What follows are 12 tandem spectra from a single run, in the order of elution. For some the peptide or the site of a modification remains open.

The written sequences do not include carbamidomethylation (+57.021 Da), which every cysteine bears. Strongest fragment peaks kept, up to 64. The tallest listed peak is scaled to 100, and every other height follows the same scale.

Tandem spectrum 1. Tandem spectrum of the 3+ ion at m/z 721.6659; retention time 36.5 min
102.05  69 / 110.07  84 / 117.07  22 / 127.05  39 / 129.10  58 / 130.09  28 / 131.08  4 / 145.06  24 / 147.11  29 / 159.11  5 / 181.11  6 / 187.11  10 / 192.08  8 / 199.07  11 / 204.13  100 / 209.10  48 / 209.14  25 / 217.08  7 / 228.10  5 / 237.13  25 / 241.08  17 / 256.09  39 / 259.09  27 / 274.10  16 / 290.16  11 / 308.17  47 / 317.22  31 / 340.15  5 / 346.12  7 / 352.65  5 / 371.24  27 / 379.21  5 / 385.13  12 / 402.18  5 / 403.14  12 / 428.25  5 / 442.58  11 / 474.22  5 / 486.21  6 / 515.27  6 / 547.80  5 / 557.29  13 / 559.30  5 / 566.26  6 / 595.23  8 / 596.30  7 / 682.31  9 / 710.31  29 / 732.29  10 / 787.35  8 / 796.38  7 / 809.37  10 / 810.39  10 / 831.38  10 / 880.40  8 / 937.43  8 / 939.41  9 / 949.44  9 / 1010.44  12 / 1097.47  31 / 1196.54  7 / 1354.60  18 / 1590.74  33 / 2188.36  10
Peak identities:
imm(E): 102.05
imm(H): 110.07
a2: 117.07
b2-H2O: 127.05
y1-H2O: 129.10
y1-NH3: 130.09
b2: 145.06
y1: 147.11
y3++: 159.11
internal AH-CO: 181.11
y2-NH3: 187.11
internal SE-H2O: 199.07
y2: 204.13
internal AH: 209.10
internal HV-CO: 209.14
internal SE: 217.08
internal HV: 237.13
internal EE-H2O: 241.08
b3-H2O: 256.09
internal EE: 259.09
b3: 274.10
internal VAH: 308.17
y3: 317.22
internal SEE: 346.12
internal AHVA: 379.21
b4-H2O: 385.13
b4: 403.14
y5: 596.30
a7: 682.31
b7: 710.31
y15-NH3++: 787.35
b8: 809.37
y16++: 831.38
b9: 880.40
y8: 939.41
b10-H2O: 949.44
y9: 1010.44
y10: 1097.47
y11: 1196.54
y13: 1354.60
y15: 1590.74
Candidate peptides:
* GSEEVAHVASVSANNDQEIGK with a sodium ion in place of a proton (+21.982 Da); the site is not settled (prob. 90%)

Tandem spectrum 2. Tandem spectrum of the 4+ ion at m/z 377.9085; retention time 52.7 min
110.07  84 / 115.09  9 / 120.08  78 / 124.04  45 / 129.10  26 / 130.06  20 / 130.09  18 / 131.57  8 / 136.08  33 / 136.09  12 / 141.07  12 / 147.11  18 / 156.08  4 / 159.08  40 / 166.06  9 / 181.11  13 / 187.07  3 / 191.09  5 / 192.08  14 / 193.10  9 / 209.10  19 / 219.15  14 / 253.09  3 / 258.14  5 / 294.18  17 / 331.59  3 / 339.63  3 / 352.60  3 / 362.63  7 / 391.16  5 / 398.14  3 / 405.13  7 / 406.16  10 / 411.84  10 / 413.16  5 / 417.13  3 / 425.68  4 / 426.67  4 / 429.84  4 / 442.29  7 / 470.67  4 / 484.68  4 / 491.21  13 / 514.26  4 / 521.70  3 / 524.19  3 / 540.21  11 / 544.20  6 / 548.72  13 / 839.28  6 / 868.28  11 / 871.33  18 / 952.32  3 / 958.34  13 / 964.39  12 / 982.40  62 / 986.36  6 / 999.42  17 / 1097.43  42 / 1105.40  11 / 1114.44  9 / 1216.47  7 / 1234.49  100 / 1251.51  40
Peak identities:
imm(H): 110.07
imm(F): 120.08
y1-H2O: 129.10
y1-NH3: 130.09
imm(Y): 136.08
y1: 147.11
a2: 159.08
internal AH-CO: 181.11
b2: 187.07
internal AH: 209.10
y2: 294.18
b7++: 331.59
y4: 514.26
y10-H2O++: 548.72
y10-NH3: 1097.43
y10: 1114.44
y11-NH3: 1234.49
y11: 1251.51
Candidate peptides:
* DAAHDGGSFVGYFK with a calcium ion in place of two protons (+37.947 Da) (unlocalised) (prob. 90%)

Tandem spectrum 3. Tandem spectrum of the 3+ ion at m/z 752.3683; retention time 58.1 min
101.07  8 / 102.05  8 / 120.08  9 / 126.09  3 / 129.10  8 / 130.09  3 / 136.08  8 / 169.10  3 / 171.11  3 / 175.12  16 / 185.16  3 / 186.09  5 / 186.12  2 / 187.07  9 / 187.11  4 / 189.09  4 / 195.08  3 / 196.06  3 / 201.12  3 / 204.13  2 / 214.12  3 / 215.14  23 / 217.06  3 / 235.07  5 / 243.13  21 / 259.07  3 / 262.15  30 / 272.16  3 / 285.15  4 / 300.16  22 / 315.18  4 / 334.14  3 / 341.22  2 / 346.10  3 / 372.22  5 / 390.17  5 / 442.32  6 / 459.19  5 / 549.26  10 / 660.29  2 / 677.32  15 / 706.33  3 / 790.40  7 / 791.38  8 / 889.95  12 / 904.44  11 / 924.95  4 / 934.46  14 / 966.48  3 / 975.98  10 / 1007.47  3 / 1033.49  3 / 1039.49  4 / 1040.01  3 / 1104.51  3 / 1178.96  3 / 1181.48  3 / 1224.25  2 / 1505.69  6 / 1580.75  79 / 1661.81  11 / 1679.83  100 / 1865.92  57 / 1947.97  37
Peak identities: no ion series assigned
Candidate peptides: not identified

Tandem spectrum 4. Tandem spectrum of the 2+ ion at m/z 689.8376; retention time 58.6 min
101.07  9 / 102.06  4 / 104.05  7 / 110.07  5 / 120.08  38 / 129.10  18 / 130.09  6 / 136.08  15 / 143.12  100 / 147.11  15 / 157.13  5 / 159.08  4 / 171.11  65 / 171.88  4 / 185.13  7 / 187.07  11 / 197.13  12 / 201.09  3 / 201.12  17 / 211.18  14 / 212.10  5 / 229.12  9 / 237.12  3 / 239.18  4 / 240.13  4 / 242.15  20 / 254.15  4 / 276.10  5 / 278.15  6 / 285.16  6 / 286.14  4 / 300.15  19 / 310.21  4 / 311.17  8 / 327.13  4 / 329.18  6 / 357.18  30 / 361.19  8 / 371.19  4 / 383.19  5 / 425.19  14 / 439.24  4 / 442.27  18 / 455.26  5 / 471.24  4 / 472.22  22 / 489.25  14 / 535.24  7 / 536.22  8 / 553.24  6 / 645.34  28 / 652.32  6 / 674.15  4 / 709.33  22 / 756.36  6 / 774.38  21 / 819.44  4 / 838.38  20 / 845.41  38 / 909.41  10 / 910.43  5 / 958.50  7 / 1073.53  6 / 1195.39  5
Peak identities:
imm(Q): 101.07
imm(E): 102.06
imm(M): 104.05
y1-H2O: 129.10
y1-NH3: 130.09
a2: 143.12
y1: 147.11
internal LA-CO: 157.13
internal AD-CO: 159.08
b2: 171.11
internal LA: 185.13
internal AD: 187.07
internal AE: 201.09
internal DL-CO: 201.12
internal DL: 229.12
b3: 242.15
internal QM(+15.99): 276.10
y2: 278.15
internal GVQ: 285.16
internal EGV: 286.14
internal LAD: 300.15
a4: 329.18
b4: 357.18
y3-CH4SO: 361.19
internal ADLA: 371.19
y3: 425.19
y4-CH4SO: 489.25
y4-H2O: 535.24
y4-NH3: 536.22
y4: 553.24
y6-CH4SO: 645.34
y6: 709.33
y7-CH4SO: 774.38
y7: 838.38
y8-CH4SO: 845.41
y8: 909.41
y9-CH4SO: 958.50
Candidate peptides:
* GLADLAEGVQM(+15.99)MK (prob. 95%)
* GLADLAEGVQMM(+15.99)K (prob. 5%)
Formula: C57H99N15O20S2
Error: -1.9 ppm
Matched intensity: 72%

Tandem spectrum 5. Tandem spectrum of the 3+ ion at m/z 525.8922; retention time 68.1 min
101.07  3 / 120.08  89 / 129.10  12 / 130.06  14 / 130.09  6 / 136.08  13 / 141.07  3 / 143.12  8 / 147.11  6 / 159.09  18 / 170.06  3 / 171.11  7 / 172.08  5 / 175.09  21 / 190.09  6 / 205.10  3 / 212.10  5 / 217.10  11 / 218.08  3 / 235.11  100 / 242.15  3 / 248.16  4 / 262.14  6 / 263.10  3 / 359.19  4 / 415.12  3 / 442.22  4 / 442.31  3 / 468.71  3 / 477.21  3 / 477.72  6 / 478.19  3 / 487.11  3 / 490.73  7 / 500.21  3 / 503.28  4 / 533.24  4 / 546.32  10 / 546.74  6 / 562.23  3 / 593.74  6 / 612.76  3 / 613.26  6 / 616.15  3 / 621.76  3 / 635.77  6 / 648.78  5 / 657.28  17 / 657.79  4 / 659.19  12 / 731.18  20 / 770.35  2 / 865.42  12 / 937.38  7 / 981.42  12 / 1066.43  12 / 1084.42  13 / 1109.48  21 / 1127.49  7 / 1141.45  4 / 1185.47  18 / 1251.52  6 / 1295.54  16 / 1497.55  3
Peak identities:
imm(Q): 101.07
imm(F): 120.08
y1-H2O: 129.10
y1-NH3: 130.09
internal GI-CO: 143.12
y1: 147.11
imm(W): 159.09
internal GI: 171.11
a2: 235.11
internal IQ: 242.15
y2: 248.16
b2: 263.10
y3-NH3: 359.19
y5: 546.32
y10-H2O++: 612.76
b5: 616.15
y10++: 621.76
y11-NH3++: 648.78
y11++: 657.28
b6: 731.18
y9-H2O: 1109.48
y9: 1127.49
y11-H2O: 1295.54
Candidate peptides:
* DFADEDIWGIQTK + a calcium ion in place of two protons (+37.947 Da) (site open) (prob. 90%)

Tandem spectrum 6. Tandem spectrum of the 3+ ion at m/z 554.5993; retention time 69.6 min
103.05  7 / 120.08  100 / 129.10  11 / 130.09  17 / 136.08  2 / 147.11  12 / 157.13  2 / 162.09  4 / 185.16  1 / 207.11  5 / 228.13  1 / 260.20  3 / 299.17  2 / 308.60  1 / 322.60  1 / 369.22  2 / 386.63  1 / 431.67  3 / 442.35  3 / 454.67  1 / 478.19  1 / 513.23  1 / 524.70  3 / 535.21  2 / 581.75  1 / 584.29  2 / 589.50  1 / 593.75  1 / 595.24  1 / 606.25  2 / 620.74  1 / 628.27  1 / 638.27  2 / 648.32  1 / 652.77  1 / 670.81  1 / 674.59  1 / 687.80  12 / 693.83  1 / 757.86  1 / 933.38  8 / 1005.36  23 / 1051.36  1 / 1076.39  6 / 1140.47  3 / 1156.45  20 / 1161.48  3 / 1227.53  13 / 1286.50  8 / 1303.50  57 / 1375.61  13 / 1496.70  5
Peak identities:
imm(F): 120.08
y1-H2O: 129.10
y1-NH3: 130.09
y1: 147.11
a2: 207.11
internal IN: 228.13
y2: 260.20
internal AIN: 299.17
b4: 478.19
y10-NH3++: 584.29
b5: 606.25
y11-NH3++: 648.32
y13++: 757.86
b8: 1005.36
b9: 1076.39
b11-NH3: 1286.50
b11: 1303.50
y13-H2O: 1496.70
Candidate peptides:
* FSDQQFVDAINVIK + a calcium ion in place of two protons (+37.947 Da) (site open) (prob. 90%)

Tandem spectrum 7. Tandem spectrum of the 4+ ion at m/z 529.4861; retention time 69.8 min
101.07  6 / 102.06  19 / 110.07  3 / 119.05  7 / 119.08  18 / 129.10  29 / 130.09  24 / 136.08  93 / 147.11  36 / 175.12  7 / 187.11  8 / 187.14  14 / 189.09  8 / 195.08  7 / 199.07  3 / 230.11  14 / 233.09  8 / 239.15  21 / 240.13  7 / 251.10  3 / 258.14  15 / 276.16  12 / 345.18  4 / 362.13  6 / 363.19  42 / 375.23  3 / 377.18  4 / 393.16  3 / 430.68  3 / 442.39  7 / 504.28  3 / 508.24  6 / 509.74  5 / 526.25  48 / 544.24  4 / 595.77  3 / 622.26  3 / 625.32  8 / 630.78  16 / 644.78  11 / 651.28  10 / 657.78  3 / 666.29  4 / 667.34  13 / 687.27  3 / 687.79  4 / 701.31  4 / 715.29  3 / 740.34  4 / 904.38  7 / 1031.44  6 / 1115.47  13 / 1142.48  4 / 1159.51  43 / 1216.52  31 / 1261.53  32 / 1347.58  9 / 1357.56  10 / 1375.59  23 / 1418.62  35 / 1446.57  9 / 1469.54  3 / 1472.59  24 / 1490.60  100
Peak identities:
imm(Q): 101.07
imm(E): 102.06
y1-H2O: 129.10
y1-NH3: 130.09
imm(Y): 136.08
y1: 147.11
b2: 230.11
internal YS-H2O: 233.09
internal YS: 251.10
y2-H2O: 258.14
y2: 276.16
y3-H2O: 345.18
y3: 363.19
b3: 377.18
y4-H2O: 508.24
y4: 526.25
y5: 625.32
y6: 740.34
b9-NH3: 1142.48
b9: 1159.51
a11: 1347.58
b11-H2O: 1357.56
b11: 1375.59
b12-H2O: 1472.59
b12: 1490.60
Candidate peptides:
* TQFIEQFINESDVYSEK + a calcium ion in place of two protons (+37.947 Da) (site open) (prob. 90%)

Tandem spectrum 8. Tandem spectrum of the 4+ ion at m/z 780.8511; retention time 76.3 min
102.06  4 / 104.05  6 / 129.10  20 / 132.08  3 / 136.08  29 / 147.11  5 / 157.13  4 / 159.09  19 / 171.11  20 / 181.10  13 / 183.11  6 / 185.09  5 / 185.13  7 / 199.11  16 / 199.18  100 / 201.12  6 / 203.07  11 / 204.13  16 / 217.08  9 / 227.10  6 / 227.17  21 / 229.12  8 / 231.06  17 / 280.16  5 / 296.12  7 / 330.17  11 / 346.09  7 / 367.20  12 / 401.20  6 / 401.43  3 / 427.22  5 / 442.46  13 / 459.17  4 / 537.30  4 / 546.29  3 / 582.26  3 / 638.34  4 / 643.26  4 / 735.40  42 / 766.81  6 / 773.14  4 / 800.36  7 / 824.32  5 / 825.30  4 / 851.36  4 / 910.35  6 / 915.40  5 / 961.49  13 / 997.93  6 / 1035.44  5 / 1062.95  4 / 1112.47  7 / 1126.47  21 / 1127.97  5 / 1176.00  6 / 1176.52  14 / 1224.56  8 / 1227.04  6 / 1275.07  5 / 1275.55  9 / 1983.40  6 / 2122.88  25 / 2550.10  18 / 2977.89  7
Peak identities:
imm(E): 102.06
imm(M): 104.05
y1-H2O: 129.10
imm(Y): 136.08
y1: 147.11
imm(W): 159.09
internal GL: 171.11
internal PT-H2O: 181.10
internal TV-H2O: 183.11
internal PT: 199.11
a2: 199.18
internal TV: 201.12
internal DD-CO: 203.07
y2: 204.13
b2: 227.17
internal LD: 229.12
internal DD: 231.06
internal TVE: 330.17
internal DDD: 346.09
y3: 367.20
internal PTVE: 427.22
internal LDDD: 459.17
y5: 537.30
y6: 638.34
y7: 735.40
y15++: 800.36
y21++: 1126.47
y22++: 1176.00
y24++: 1275.07
y20: 2122.88
Candidate peptides:
* LLDDDPTVEMYSAAWGVGSNPEPTGLYGK with a calcium ion in place of two protons (+37.947 Da); the site is not settled (prob. 40%)

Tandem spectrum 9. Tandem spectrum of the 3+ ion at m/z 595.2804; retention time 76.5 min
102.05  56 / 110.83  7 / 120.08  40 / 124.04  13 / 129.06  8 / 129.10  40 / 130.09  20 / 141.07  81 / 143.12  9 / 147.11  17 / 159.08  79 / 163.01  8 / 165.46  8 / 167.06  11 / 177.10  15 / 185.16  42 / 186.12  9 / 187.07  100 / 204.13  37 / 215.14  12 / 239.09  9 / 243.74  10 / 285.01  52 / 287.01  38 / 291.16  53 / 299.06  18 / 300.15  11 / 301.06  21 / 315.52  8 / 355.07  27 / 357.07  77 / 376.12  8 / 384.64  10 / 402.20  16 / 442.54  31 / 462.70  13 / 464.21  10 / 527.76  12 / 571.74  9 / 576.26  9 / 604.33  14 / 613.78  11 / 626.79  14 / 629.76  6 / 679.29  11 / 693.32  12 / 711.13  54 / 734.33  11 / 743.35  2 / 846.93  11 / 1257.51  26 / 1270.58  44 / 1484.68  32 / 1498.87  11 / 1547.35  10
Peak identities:
imm(E): 102.05
y1-H2O: 129.10
y1-NH3: 130.09
y1: 147.11
a2: 159.08
y2-H2O: 186.12
b2: 187.07
y2: 204.13
y3: 291.16
b3: 300.15
y4-H2O: 402.20
y10++: 527.76
y11-H2O++: 576.26
y6: 604.33
y12-H2O++: 626.79
y13++: 693.32
y14-NH3++: 734.33
y12: 1270.58
y14: 1484.68
Candidate peptides:
* GELVDTDALVEALESGK and a calcium ion in place of two protons (+37.947 Da), position not fixed by the fragments (prob. 90%)

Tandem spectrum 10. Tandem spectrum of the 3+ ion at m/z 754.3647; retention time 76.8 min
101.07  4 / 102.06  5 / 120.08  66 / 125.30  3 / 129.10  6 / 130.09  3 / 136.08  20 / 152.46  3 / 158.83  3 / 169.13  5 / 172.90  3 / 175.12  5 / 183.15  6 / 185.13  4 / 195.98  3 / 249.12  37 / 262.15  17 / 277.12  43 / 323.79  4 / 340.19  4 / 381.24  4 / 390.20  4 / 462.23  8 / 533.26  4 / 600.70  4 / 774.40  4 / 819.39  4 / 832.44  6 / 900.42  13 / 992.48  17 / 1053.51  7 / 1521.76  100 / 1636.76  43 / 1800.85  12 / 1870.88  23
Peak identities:
imm(Q): 101.07
imm(E): 102.06
imm(F): 120.08
imm(Y): 136.08
y1: 175.12
internal LA: 185.13
a2: 249.12
y2: 262.15
b2: 277.12
b3: 390.20
y4: 462.23
y5: 533.26
y7: 774.40
y16++: 819.39
y17: 1800.85
b18: 1870.88
Candidate peptides:
* FELAYNGVAIAAENLQAAESR plus an aluminium ion in place of three protons (+23.958 Da), site not determined (prob. 90%)

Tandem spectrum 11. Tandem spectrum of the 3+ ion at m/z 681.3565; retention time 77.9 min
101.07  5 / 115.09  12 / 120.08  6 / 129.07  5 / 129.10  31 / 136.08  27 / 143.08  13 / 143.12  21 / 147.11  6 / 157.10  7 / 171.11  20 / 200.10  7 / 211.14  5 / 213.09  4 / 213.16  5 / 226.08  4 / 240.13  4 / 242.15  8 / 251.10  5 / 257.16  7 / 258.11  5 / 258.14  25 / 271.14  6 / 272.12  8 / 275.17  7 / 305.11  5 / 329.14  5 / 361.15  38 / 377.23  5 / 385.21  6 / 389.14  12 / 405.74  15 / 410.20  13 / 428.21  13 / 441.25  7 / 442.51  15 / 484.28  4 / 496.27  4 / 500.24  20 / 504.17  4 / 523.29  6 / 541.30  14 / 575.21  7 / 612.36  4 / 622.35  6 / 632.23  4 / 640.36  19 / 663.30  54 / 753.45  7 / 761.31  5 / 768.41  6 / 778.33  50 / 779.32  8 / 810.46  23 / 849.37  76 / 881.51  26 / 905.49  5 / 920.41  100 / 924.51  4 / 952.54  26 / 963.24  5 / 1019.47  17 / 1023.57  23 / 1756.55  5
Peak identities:
imm(Q): 101.07
internal AA-CO: 115.09
internal GA: 129.07
a2: 129.10
imm(Y): 136.08
internal AA: 143.08
internal IG-CO: 143.12
y1: 147.11
b2: 157.10
internal IG: 171.11
internal AQ: 200.10
internal VL: 213.16
internal N(-17.03)GA: 226.08
internal IGA: 242.15
y2-H2O: 257.16
y2-NH3: 258.14
internal GAAA: 271.14
internal VGD: 272.12
y2: 275.17
internal GVGD: 329.14
internal GDVL: 385.21
internal YN(-17.03)GA: 389.14
b5-H2O: 410.20
b5: 428.21
y5: 500.24
a7: 612.36
b7-H2O: 622.35
b7: 640.36
y6: 663.30
b8: 753.45
y7-NH3: 761.31
y7: 778.33
b9: 810.46
y8: 849.37
b10: 881.51
y9: 920.41
b11: 952.54
y10: 1019.47
b12: 1023.57
Candidate peptides:
* VGVGDVLIGAAAVAADYN(-17.03)GAQK (prob. 75%)

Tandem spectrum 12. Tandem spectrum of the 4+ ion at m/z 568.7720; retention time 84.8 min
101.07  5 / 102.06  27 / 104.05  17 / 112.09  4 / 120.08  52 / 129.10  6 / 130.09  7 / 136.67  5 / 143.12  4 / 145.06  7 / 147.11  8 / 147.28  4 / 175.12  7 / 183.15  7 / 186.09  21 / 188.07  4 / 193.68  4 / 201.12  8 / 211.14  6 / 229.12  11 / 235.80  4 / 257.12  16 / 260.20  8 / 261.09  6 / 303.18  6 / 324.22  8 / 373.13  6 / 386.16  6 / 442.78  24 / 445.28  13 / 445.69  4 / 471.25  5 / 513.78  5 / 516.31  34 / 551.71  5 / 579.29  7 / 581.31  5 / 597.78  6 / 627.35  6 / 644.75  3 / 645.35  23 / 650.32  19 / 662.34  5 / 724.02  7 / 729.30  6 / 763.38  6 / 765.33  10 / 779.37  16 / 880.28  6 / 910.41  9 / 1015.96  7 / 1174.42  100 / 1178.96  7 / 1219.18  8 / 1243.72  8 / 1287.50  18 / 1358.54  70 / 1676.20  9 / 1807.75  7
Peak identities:
imm(Q): 101.07
imm(E): 102.06
imm(F): 120.08
y1-H2O: 129.10
y1-NH3: 130.09
b2: 145.06
y1: 147.11
internal GQ: 186.09
internal DL-CO: 201.12
internal DL: 229.12
internal AGQ: 257.12
y2: 260.20
y4: 445.28
y5: 516.31
y6: 645.35
b11: 1174.42
b12: 1287.50
b13: 1358.54
Candidate peptides:
* SGETEDAFIADLAVAVEAGQIK and a calcium ion in place of two protons (+37.947 Da), position not fixed by the fragments (prob. 40%)

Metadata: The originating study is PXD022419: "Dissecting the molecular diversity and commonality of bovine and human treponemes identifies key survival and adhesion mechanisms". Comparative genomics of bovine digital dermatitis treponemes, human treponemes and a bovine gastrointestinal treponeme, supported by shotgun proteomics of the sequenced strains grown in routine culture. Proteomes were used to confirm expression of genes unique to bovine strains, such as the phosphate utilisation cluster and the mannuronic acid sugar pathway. Experimental condition: material: cell pellet. Digestion enzyme: trypsin. Acquisition was done on Q Exactive.